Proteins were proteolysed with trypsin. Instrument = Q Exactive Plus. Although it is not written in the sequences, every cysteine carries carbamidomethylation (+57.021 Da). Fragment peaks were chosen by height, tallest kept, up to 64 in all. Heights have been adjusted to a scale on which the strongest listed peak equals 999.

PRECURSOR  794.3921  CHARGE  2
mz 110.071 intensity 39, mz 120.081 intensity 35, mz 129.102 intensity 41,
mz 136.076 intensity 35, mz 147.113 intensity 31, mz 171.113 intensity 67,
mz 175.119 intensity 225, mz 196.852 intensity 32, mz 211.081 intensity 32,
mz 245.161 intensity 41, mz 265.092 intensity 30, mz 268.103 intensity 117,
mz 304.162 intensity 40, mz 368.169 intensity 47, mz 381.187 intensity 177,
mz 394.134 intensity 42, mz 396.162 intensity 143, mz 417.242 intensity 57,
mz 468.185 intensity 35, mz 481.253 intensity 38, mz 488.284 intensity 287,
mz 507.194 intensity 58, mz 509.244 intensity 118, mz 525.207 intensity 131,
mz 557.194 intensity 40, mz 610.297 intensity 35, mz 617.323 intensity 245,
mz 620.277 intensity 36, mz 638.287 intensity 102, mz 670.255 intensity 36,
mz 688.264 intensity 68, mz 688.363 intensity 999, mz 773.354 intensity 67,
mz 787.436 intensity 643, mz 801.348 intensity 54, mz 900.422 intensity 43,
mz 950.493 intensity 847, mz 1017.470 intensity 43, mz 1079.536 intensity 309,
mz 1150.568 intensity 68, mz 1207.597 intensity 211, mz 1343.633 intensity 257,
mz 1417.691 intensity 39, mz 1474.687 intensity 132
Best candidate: IGGH[+15.9949]GAEYVAEALER
Chance of being right: 0.75
Runners-up: none
Precursor neutral mass: 1586.770 Da
Peak identities:
mz 110.071 intensity 39 [imm(H)], mz 120.081 intensity 35 [unassigned], mz 129.102 intensity 41 [unassigned],
mz 136.076 intensity 35 [imm(Y)], mz 147.113 intensity 31 [unassigned], mz 171.113 intensity 67 [b2],
mz 175.119 intensity 225 [y1], mz 196.852 intensity 32 [unassigned], mz 211.081 intensity 32 [int(GH[+15.9949])],
mz 245.161 intensity 41 [unassigned], mz 265.092 intensity 30 [unassigned], mz 268.103 intensity 117 [int(GGH[+15.9949])],
mz 304.162 intensity 40 [y2], mz 368.169 intensity 47 [unassigned], mz 381.187 intensity 177 [b4],
mz 394.134 intensity 42 [unassigned], mz 396.162 intensity 143 [unassigned], mz 417.242 intensity 57 [y3],
mz 468.185 intensity 35 [unassigned], mz 481.253 intensity 38 [a6], mz 488.284 intensity 287 [y4],
mz 507.194 intensity 58 [unassigned], mz 509.244 intensity 118 [b6], mz 525.207 intensity 131 [unassigned],
mz 557.194 intensity 40 [unassigned], mz 610.297 intensity 35 [a7], mz 617.323 intensity 245 [y5],
mz 620.277 intensity 36 [b7-H2O], mz 638.287 intensity 102 [b7], mz 670.255 intensity 36 [unassigned],
mz 688.264 intensity 68 [unassigned], mz 688.363 intensity 999 [y6], mz 773.354 intensity 67 [a8],
mz 787.436 intensity 643 [y7], mz 801.348 intensity 54 [b8], mz 900.422 intensity 43 [b9],
mz 950.493 intensity 847 [y8], mz 1017.470 intensity 43 [unassigned], mz 1079.536 intensity 309 [y9],
mz 1150.568 intensity 68 [y10], mz 1207.597 intensity 211 [y11], mz 1343.633 intensity 257 [y12-NH3],
mz 1417.691 intensity 39 [unassigned], mz 1474.687 intensity 132 [y14]